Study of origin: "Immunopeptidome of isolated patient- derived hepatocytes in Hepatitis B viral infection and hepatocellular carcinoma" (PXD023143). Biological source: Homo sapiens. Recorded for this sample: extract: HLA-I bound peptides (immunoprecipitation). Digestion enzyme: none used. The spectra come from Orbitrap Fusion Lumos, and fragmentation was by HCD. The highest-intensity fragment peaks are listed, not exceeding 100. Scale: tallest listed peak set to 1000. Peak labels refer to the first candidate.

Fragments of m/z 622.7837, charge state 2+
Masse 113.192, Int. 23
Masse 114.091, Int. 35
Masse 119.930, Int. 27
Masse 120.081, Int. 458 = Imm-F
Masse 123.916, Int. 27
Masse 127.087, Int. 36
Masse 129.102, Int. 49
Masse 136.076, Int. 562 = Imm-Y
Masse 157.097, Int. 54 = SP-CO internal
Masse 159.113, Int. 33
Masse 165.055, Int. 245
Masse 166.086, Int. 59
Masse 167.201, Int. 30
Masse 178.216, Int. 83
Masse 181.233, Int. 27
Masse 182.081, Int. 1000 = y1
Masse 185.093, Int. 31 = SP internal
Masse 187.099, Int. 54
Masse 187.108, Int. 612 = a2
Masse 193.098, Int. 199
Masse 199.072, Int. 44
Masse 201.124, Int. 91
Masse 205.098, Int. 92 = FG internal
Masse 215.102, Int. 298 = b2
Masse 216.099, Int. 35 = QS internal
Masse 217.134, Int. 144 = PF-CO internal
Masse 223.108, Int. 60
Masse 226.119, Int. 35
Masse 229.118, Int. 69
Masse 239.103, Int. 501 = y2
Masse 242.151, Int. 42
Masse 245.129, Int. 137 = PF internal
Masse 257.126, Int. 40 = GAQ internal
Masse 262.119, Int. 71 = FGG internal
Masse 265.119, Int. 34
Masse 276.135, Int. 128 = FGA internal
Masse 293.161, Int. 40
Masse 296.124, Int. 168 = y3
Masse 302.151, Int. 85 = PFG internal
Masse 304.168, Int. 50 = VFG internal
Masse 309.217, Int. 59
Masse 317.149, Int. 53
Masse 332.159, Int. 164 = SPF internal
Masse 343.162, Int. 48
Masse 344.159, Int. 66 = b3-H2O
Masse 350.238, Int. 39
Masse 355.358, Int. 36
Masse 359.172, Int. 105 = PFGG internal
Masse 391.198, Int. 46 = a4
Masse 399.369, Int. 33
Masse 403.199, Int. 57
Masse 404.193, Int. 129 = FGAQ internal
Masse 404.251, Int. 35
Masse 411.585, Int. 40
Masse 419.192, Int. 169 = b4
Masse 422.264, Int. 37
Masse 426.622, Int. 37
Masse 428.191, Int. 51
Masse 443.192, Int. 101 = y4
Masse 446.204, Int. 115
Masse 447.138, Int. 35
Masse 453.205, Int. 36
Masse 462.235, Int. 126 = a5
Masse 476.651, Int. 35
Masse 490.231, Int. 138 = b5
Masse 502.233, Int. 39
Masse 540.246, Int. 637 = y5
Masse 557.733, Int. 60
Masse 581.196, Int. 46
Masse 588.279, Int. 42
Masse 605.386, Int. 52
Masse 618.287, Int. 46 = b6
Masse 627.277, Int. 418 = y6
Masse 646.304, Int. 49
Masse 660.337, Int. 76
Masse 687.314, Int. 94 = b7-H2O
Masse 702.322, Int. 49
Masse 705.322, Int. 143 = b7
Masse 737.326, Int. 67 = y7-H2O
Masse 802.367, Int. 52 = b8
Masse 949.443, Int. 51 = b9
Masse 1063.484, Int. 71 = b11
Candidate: DVFGAQSPFGGY [confident]
Chemical formula: C58H77N13O18
Calculated monoisotopic mass: 1243.5510 Da
Precursor error: +1.5 ppm
Intensity explained: 74%
Measured neutral mass: 1243.553 Da